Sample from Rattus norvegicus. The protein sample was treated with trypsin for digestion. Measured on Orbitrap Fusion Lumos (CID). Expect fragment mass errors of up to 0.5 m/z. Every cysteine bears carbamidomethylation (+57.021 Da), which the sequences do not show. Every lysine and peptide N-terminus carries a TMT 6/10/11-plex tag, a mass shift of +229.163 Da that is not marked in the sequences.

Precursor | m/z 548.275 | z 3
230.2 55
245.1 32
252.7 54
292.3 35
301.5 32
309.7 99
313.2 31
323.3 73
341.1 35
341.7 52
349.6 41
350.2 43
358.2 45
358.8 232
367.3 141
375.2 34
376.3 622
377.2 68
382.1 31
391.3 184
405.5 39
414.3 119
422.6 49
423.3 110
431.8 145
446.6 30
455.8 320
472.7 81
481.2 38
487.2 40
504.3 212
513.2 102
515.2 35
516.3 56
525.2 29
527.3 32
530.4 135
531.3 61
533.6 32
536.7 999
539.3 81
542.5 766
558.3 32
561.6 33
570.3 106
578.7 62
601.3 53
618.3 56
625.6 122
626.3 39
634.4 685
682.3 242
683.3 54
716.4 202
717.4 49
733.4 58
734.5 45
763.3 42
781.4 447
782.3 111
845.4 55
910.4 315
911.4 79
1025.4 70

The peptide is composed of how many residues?
9 residues.

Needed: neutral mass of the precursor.
Neutral mass = 3 × (m/z − 1.00728) = 1641.803 Da.

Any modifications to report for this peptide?
No reportable modification.

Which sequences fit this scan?
CYEVEDNQK
How sure: 99%

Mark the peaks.
y3++ (309.7), y4++ (367.3), y1 (376.3), y1 isotope (377.2), b4++ (391.3), y5++ (431.8), b5++ (455.8), y6-NH3++ or y6-H2O++ (472.7), y6++ (481.2), y2 (504.3), b6++ (513.2), a2 (525.2), parent-H2O+++ (542.5), b7++ (570.3), y3-NH3 (601.3), b8++ (634.4), b3 (682.3), b3 isotope (683.3), y4-NH3 (716.4), y4-NH3 isotope (717.4), y4 (733.4), b4 (781.4), b4 isotope (782.3), y5-NH3 (845.4), b5 (910.4), b5 isotope (911.4), b6 (1025.4)

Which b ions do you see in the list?
b3, b4, b5, b6, b7 and b8.

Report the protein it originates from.
Transmembrane 9 superfamily member 2 (Tm9sf2, Q66HG5), residues 164 to 172.